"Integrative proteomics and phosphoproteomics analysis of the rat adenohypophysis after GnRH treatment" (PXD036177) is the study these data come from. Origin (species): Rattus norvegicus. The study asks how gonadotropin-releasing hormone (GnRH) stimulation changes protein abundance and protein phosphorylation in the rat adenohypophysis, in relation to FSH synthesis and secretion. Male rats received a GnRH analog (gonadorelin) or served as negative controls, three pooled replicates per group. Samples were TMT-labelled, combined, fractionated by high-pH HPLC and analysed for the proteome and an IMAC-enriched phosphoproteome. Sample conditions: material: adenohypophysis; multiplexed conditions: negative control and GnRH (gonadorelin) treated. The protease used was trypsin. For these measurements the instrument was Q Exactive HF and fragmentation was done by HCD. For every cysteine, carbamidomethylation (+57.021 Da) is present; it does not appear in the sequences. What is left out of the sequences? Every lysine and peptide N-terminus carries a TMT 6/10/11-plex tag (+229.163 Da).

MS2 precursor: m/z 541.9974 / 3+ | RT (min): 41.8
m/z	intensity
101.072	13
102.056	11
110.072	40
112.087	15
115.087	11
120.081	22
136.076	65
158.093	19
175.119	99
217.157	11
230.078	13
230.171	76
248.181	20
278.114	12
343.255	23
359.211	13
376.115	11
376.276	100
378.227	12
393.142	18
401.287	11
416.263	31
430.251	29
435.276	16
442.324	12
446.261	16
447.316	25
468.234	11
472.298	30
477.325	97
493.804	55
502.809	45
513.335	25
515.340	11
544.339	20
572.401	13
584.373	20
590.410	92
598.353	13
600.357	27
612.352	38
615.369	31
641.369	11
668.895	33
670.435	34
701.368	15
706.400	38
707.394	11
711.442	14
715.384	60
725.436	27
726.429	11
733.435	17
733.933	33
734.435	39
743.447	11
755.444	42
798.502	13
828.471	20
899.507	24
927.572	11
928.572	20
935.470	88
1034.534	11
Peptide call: LEQLRPQELLR
Certainty: confident
Runners-up: none in contention
PTMs: only the fixed ones
Molecular formula: C69[13C]4H127N20[15N]O20
Calculated mass: 1622.9671 Da
Precursor mass error: +2.0 ppm
Share of listed intensity explained: 27%
Cleavages seen: 7 of 10
Source protein: Gse1 coiled-coil protein (Gse1, A0A8I6AG34)
Taxon: Rattus norvegicus
Order taken from the database: L4-R5, P6-E8
Assigned peaks: 101.072 Q immonium, 102.056 E immonium, 112.087 R-NH3 immonium, 158.093 y1-NH3, 175.119 y1, 230.171 intact tag, 343.255 b1, 378.227 y6(2+), 401.287 y3, 435.276 b5(2+), 472.298 b2, 600.357 b3, 612.352 b8(2+), 641.369 y10(2+), 668.895 b9(2+), 725.436 b10(2+), 755.444 y6